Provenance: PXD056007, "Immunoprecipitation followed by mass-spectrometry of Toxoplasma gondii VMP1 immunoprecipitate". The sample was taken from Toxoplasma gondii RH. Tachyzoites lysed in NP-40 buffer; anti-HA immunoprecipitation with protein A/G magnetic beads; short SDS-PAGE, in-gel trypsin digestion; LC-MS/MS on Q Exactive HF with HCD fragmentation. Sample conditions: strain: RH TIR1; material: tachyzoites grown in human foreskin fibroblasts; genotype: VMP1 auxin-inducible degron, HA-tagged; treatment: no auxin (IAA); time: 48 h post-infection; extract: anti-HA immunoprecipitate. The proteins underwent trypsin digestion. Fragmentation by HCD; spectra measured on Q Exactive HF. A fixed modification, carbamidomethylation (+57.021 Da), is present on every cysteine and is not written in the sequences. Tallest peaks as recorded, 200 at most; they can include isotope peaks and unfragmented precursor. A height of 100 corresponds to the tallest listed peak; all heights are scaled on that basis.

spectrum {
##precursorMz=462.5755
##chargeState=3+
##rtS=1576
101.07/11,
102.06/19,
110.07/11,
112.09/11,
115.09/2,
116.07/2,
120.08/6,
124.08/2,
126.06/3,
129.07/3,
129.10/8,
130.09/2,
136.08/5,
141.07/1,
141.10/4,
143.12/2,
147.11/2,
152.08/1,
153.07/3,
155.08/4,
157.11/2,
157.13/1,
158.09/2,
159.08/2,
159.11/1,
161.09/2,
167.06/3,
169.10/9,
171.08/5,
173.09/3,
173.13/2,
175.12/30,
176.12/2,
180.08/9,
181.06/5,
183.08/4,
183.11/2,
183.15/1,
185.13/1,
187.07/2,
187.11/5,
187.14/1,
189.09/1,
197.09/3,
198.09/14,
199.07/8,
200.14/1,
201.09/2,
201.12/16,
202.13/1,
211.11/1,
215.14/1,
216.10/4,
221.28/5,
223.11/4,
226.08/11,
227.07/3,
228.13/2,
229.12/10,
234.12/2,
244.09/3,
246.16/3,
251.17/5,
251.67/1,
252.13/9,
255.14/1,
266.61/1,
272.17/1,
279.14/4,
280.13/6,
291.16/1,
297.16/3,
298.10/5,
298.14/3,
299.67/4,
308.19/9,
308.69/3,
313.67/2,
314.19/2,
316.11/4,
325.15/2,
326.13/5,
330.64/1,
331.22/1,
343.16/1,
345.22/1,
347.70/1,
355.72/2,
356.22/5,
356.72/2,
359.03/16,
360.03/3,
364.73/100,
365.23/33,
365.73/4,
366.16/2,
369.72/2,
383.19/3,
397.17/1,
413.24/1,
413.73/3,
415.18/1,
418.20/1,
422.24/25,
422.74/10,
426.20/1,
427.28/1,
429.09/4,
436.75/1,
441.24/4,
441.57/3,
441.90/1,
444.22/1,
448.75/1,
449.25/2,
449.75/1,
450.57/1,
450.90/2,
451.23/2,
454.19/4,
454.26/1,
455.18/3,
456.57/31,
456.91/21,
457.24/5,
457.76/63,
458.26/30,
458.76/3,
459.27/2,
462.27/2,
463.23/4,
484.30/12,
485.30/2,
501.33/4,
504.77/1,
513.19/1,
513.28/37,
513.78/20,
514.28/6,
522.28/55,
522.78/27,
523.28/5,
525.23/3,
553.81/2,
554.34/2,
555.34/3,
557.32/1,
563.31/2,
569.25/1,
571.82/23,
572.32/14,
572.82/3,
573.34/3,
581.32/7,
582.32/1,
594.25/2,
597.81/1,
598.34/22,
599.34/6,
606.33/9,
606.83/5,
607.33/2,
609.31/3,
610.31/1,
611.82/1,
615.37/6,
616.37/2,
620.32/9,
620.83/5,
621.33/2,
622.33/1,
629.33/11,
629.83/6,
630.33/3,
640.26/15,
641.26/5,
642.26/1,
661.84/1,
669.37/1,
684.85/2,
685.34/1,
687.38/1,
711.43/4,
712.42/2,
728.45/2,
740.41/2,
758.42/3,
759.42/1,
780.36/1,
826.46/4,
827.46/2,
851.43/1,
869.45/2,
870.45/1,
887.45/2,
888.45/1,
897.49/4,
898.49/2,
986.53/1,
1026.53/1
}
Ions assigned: 364.73 -> y6^2+ | 457.76 -> y8^2+ | 522.28 -> y9^2+ | 513.28 -> y9-18^2+ | 365.23 -> y6^2+ isotope | 456.57 -> precursor-18^3+ | 458.26 -> y8^2+ isotope | 175.12 -> y1 | 522.78 -> y9^2+ isotope | 422.24 -> y7^2+ | 571.82 -> y10^2+ | 598.34 -> y5-17 | 456.91 -> precursor-18^3+ isotope | 513.78 -> y9-18^2+ isotope | 102.06 -> imm. E | 201.12 -> int. VE-28 | 640.26 -> b6-18 | 572.32 -> y10^2+ isotope | 484.30 -> y4-17 | 629.33 -> y11^2+ | 101.07 -> a1 | 112.09 -> imm. R-17 | 226.08 -> b2-18 | 422.74 -> y7^2+ isotope | 229.12 -> int. VE | 308.19 -> y5^2+ | 620.32 -> y11-18^2+ | 629.83 -> y11^2+ isotope | 615.37 -> y5 | 514.28 -> y9-18^2+ 2nd isotope | 599.34 -> y5-17 isotope | 457.24 -> precursor-18^3+ 2nd isotope | 620.83 -> y11-18^2+ isotope | 523.28 -> y9^2+ 2nd isotope | 356.22 -> y6-17^2+ | 326.13 -> b3-17 | 251.17 -> y4^2+ | 641.26 -> b6-18 isotope | 298.10 -> int. EAD-18 | 826.46 -> y7-17 | 711.43 -> y6-17 | 365.73 -> y6^2+ 2nd isotope | 454.19 -> b4-18 | 316.11 -> int. EAD | 299.67 -> y5-17^2+ | 501.33 -> y4 | 183.08 -> int. EA-18 | 897.49 -> y8-17 | 216.10 -> a2 | 458.76 -> y8^2+ 2nd isotope | 227.07 -> b2-17 | 173.09 -> int. EA-28 | 244.09 -> b2 | 525.23 -> b5-18 | 308.69 -> y5^2+ isotope | 572.82 -> y10^2+ 2nd isotope | 413.73 -> y7-17^2+ | 455.18 -> b4-17 | 630.33 -> y11^2+ 2nd isotope | 187.07 -> int. AD | 228.13 -> int. IN | 449.25 -> y8-17^2+ | 314.19 -> y2-17 | 621.33 -> y11-18^2+ 2nd isotope | 176.12 -> y1 isotope | 356.72 -> y6-17^2+ isotope | 159.08 -> int. AD-28 | 485.30 -> y4-17 isotope | 158.09 -> y1-17 | 827.46 -> y7-17 isotope | 459.27 -> y8^2+ 3rd isotope | 728.45 -> y6 | 325.15 -> b3-18 | 201.09 -> int. EA | 157.11 -> y1-18 | 563.31 -> y10-17^2+ | 616.37 -> y5 isotope | 448.75 -> y8-18^2+ | 202.13 -> int. VE-28 isotope | 343.16 -> b3 | 251.67 -> y4^2+ isotope | 1026.53 -> y9-17 | 427.28 -> y3-17 | 211.11 -> int. VE-18 | 449.75 -> y8-17^2+ isotope | 415.18 -> int. S[Formyl]VEA | 331.22 -> y2 | 413.24 -> y7-18^2+ | 200.14 -> int. IN-28 | 642.26 -> b6-18 2nd isotope
Ranking:
  QS[Formyl]VEADINGLRR, 0.85
Mods: formylation on S2
Elemental formula: C56H96N20O21
Calculated monoisotopic mass: 1384.7059 Da
Share of listed intensity explained: 73%
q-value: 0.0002
Source protein: Keratin, type I cytoskeletal 10 (KRT10, P13645)
Species: Homo sapiens
Measured neutral mass: 1384.705 Da